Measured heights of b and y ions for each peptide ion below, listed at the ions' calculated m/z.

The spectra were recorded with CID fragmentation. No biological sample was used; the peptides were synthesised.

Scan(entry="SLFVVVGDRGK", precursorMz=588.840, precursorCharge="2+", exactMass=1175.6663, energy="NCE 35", ions=[(201.123,97,"b2"),(204.134,15,"y2"),(266.646,1,"y5++"),(316.180,22,"y6++"),(348.192,498,"b3"),(360.235,397,"y3"),(365.714,60,"y7++"),(415.248,142,"y8++"),(447.260,355,"b4"),(475.262,118,"y4"),(487.277,8,"b9++"),(488.782,740,"y9++"),(532.284,889,"y5"),(545.324,38,"y10++"),(546.329,270,"b5"),(631.352,963,"y6"),(645.397,100,"b6"),(702.419,24,"b7"),(730.421,1000,"y7"),(817.445,107,"b8"),(829.489,368,"y8"),(973.547,54,"b9"),(976.557,155,"y9"),(1030.568,33,"b10"),(1089.641,1,"y10")])

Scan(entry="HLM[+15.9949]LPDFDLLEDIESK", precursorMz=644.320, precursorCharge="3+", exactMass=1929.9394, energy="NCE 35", ions=[(199.596,32,"b3++"),(234.145,97,"y2"),(251.150,5,"b2"),(256.138,25,"b4++"),(296.153,31,"y5++"),(362.178,12,"b6++"),(363.187,111,"y3"),(398.186,67,"b3"),(417.216,131,"y7++"),(473.758,161,"y8++"),(476.271,119,"y4"),(493.226,220,"b8++"),(511.270,183,"b4"),(531.272,380,"y9++"),(549.768,604,"b9++"),(591.298,330,"y5"),(606.310,924,"b10++"),(608.323,280,"b5"),(662.319,39,"y11++"),(670.831,139,"b11++"),(710.846,59,"y12++"),(720.341,1000,"y6"),(723.349,112,"b6"),(728.345,210,"b12++"),(767.388,55,"y13++"),(784.887,234,"b13++"),(833.425,525,"y7"),(840.905,47,"y14++"),(870.418,73,"b7"),(892.924,155,"b15++"),(897.448,27,"y15++"),(946.509,98,"y8"),(985.445,431,"b8"),(1061.536,40,"y9"),(1098.529,353,"b9"),(1211.613,7,"b10"),(1340.656,12,"b11"),(1455.682,46,"b12")])

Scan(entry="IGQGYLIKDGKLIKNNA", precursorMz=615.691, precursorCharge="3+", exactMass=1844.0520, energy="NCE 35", ions=[(204.098,10,"y2"),(280.164,1,"y5++"),(299.171,59,"b3"),(318.141,23,"y3"),(336.706,11,"y6++"),(356.193,18,"b4"),(400.753,29,"y7++"),(429.264,678,"y8++"),(437.263,3,"b8++"),(446.236,108,"y4"),(486.777,36,"y9++"),(494.777,16,"b9++"),(519.256,31,"b5"),(523.287,11,"b10++"),(550.825,108,"y10++"),(559.320,498,"y5"),(587.335,224,"b11++"),(607.367,90,"y11++"),(632.340,52,"b6"),(643.877,95,"b12++"),(663.909,258,"y12++"),(672.404,272,"y6"),(700.419,142,"b13++"),(745.424,254,"b7"),(745.440,254,"y13++"),(764.466,100,"b14++"),(773.951,1000,"y14++"),(800.499,42,"y7"),(821.488,211,"b15++"),(837.981,295,"y15++"),(857.520,317,"y8"),(866.491,940,"y16++"),(873.519,14,"b8"),(878.509,35,"b16++"),(972.547,46,"y9"),(988.546,296,"b9"),(1045.568,34,"b10"),(1100.642,14,"y10"),(1173.663,8,"b11"),(1213.726,6,"y11"),(1286.747,6,"b12"),(1326.810,1,"y12"),(1399.831,5,"b13")])

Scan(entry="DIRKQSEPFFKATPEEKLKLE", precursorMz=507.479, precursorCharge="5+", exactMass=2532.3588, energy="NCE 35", ions=[(148.060,71,"y1"),(171.776,5,"b4+++"),(193.113,9,"b3++"),(195.123,38,"y3++"),(210.811,14,"y5+++"),(214.462,8,"b5+++"),(229.118,57,"b2"),(243.473,68,"b6+++"),(251.665,27,"y4++"),(257.161,25,"b4++"),(261.145,157,"y2"),(286.487,22,"b7+++"),(315.713,157,"y5++"),(321.190,74,"b5++"),(329.190,30,"y8+++"),(362.873,112,"y9+++"),(364.706,61,"b6++"),(380.234,1000,"y6++"),(385.219,123,"b3"),(386.552,82,"y10+++"),(389.239,177,"y3"),(429.227,377,"b7++"),(429.250,377,"y11+++"),(444.755,67,"y7++"),(459.582,129,"b11+++"),(477.754,269,"b8++"),(483.261,166,"b12+++"),(493.282,630,"y8++"),(502.324,18,"y4"),(513.314,133,"b4"),(516.944,82,"b13+++"),(527.296,80,"y13+++"),(543.806,243,"y9++"),(549.295,111,"b14+++"),(551.288,287,"b9++"),(559.647,521,"y14+++"),(579.324,405,"y10++"),(592.309,35,"b15+++"),(624.822,290,"b10++"),(630.419,309,"y5"),(631.672,294,"y16+++"),(635.323,211,"b16+++"),(641.373,60,"b5"),(643.372,260,"y11++"),(674.358,85,"y17+++"),(678.021,101,"b17+++"),(688.870,214,"b11++"),(715.716,50,"b18+++"),(716.906,112,"y12++"),(724.388,64,"b12++"),(728.405,35,"b6"),(758.414,43,"b19+++"),(759.461,75,"y6"),(769.090,52,"y19+++"),(774.912,125,"b13++"),(790.440,52,"y13++"),(796.109,12,"b20+++"),(806.785,9,"y20+++"),(823.438,9,"b14++"),(838.967,121,"y14++"),(857.448,134,"b7"),(887.960,21,"b15++"),(888.504,40,"y7"),(903.488,7,"y15++"),(952.481,24,"b16++"),(954.500,4,"b8"),(985.556,40,"y8"),(1016.529,5,"b17++"),(1075.081,1,"y18++"),(1086.604,8,"y9"),(1101.569,5,"b9"),(1157.641,6,"y10"),(1193.660,1,"b20++"),(1248.637,6,"b10"),(1285.736,2,"y11")])

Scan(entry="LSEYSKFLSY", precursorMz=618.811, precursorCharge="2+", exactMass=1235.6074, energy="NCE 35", ions=[(182.081,117,"y1"),(201.123,107,"b2"),(269.113,639,"y2"),(330.166,103,"b3"),(372.700,3,"y6++"),(382.197,51,"y3"),(428.216,4,"b7++"),(454.232,9,"y7++"),(484.758,14,"b8++"),(493.229,151,"b4"),(528.274,137,"b9++"),(529.266,135,"y4"),(562.269,145,"y9++"),(580.261,80,"b5"),(657.361,241,"y5"),(708.356,136,"b6"),(744.393,602,"y6"),(855.425,158,"b7"),(907.456,555,"y7"),(968.509,1000,"b8"),(1036.499,421,"y8"),(1055.541,503,"b9"),(1123.531,134,"y9")])

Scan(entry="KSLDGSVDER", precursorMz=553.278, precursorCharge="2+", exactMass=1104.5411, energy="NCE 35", ions=[(175.119,119,"y1"),(216.134,14,"b2"),(251.137,19,"b5++"),(303.148,17,"y5++"),(304.162,951,"y2"),(344.187,6,"b7++"),(389.172,15,"y7++"),(401.701,11,"b8++"),(419.188,34,"y3"),(444.245,322,"b4"),(445.714,74,"y8++"),(466.222,59,"b9++"),(489.230,36,"y9++"),(501.267,77,"b5"),(518.257,144,"y4"),(588.299,40,"b6"),(605.289,30,"y5"),(662.310,362,"y6"),(687.367,99,"b7"),(777.337,138,"y7"),(802.394,1000,"b8"),(890.421,109,"y8"),(931.437,59,"b9"),(977.453,313,"y9")])

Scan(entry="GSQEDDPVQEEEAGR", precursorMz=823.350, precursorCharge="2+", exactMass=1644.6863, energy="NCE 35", ions=[(232.140,14,"y2"),(273.119,12,"b3"),(303.178,78,"y3"),(402.162,62,"b4"),(432.220,126,"y4"),(459.220,1,"y8++"),(507.746,16,"y9++"),(517.189,85,"b5"),(561.263,234,"y5"),(565.260,9,"y10++"),(622.773,4,"y11++"),(632.216,259,"b6"),(687.294,13,"y12++"),(690.305,318,"y6"),(729.269,8,"b7"),(751.324,143,"y13++"),(794.840,11,"y14++"),(818.364,3,"y7"),(828.337,44,"b8"),(917.432,38,"y8"),(956.396,192,"b9"),(1014.485,1000,"y9"),(1085.438,150,"b10"),(1129.512,356,"y10"),(1214.481,98,"b11"),(1244.539,284,"y11"),(1343.523,98,"b12"),(1373.582,138,"y12"),(1414.560,88,"b13"),(1471.582,22,"b14"),(1501.640,1,"y13")])

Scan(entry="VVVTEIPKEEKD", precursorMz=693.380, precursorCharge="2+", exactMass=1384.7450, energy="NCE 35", ions=[(199.144,37,"b2"),(262.140,43,"y2"),(298.213,72,"b3"),(373.190,57,"y6++"),(391.182,114,"y3"),(399.260,55,"b4"),(494.253,21,"y8++"),(498.292,4,"b9++"),(520.225,44,"y4"),(528.303,205,"b5"),(544.777,251,"y9++"),(594.311,764,"y10++"),(626.861,90,"b11++"),(641.387,240,"b6"),(643.846,129,"y11++"),(648.320,81,"y5"),(738.440,14,"b7"),(745.373,1000,"y6"),(858.457,402,"y7"),(866.535,4,"b8"),(987.499,193,"y8"),(995.577,222,"b9"),(1088.547,444,"y9"),(1124.620,151,"b10"),(1187.615,303,"y10"),(1286.684,1,"y11")])

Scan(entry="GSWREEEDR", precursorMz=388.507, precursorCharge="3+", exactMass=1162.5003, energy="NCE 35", ions=[(145.061,116,"b2"),(175.119,27,"y1"),(210.098,3,"y3++"),(244.124,22,"b4++"),(274.619,8,"y4++"),(290.146,39,"y2"),(308.646,23,"b5++"),(331.140,11,"b3"),(339.140,1,"y5++"),(373.167,83,"b6++"),(417.191,113,"y6++"),(419.188,87,"y3"),(437.688,11,"b7++"),(487.241,10,"b4"),(495.202,22,"b8++"),(510.231,1000,"y7++"),(548.231,16,"y4"),(553.747,7,"y8++"),(616.284,7,"b5"),(677.274,14,"y5"),(745.326,2,"b6")])

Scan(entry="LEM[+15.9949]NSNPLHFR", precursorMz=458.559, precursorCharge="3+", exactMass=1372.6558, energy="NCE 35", ions=[(175.119,49,"y1"),(230.127,24,"y3++"),(243.134,226,"b2"),(286.669,11,"y4++"),(322.187,47,"y2"),(335.195,217,"y5++"),(390.169,33,"b3"),(392.217,34,"y6++"),(435.733,80,"y7++"),(459.246,1,"y3"),(492.754,259,"y8++"),(504.212,65,"b4"),(526.745,12,"b9++"),(566.272,1000,"y9++"),(572.330,38,"y4"),(591.244,14,"b5"),(600.279,25,"b10++"),(630.793,317,"y10++"),(669.383,83,"y5"),(705.287,89,"b6"),(783.426,5,"y6"),(802.340,64,"b7")])

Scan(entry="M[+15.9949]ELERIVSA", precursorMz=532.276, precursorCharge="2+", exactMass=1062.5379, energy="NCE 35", ions=[(177.087,309,"y2"),(273.174,1,"y5++"),(276.155,72,"y3"),(277.085,91,"b2"),(338.160,10,"b5++"),(389.239,18,"y4"),(390.169,139,"b3"),(394.702,335,"b6++"),(444.236,643,"b7++"),(458.759,5,"y8++"),(487.752,759,"b8++"),(519.212,50,"b4"),(545.341,86,"y5"),(674.383,168,"y6"),(675.313,95,"b5"),(787.467,185,"y7"),(788.397,382,"b6"),(887.466,1000,"b7"),(916.510,8,"y8"),(974.498,10,"b8")])

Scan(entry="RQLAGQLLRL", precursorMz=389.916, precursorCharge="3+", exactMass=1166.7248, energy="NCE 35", ions=[(132.102,59,"y1"),(143.087,4,"b2++"),(199.629,16,"b3++"),(235.148,187,"b4++"),(257.689,188,"y4++"),(263.658,55,"b5++"),(285.167,29,"b2"),(288.203,137,"y2"),(321.719,140,"y5++"),(327.688,512,"b6++"),(350.229,135,"y6++"),(384.230,992,"b7++"),(398.251,142,"b3"),(401.287,1000,"y3"),(440.772,163,"b8++"),(442.290,28,"y8++"),(469.288,293,"b4"),(506.319,7,"y9++"),(514.371,668,"y4"),(518.822,295,"b9++"),(526.310,133,"b5"),(642.430,17,"y5"),(654.368,210,"b6"),(699.451,71,"y6"),(767.452,9,"b7"),(770.488,6,"y7")])